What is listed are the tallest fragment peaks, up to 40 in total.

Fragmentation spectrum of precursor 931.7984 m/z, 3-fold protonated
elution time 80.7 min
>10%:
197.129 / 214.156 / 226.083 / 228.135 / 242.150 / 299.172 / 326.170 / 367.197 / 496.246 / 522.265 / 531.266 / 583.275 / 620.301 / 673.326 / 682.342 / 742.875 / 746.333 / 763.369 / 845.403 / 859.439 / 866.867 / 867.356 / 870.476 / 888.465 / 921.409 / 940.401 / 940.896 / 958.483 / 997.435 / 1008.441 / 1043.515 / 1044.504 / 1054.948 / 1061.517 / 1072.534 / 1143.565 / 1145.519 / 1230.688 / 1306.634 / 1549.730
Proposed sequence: QLTYQELNALANQYANLYVSEGYK - near certain
Modifications: none; Neutral mass: 2792.373 Da
Explained peaks:
214.156: a2
228.135: LN internal
242.150: b2
299.172: LNA internal
326.170: b3-NH3
367.197: y3
496.246: y4
583.275: y5
682.342: y6
746.333: b6-NH3
763.369: b6
845.403: y7
958.483: y8
1043.515: b9-H2O
1044.504: b9-NH3
1061.517: b9
1072.534: y9
1143.565: y10
1306.634: y11

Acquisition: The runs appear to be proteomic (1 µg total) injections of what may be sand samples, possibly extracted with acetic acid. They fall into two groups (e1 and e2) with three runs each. Protein cleavage by trypsin. For these spectra the fragmentation method was HCD.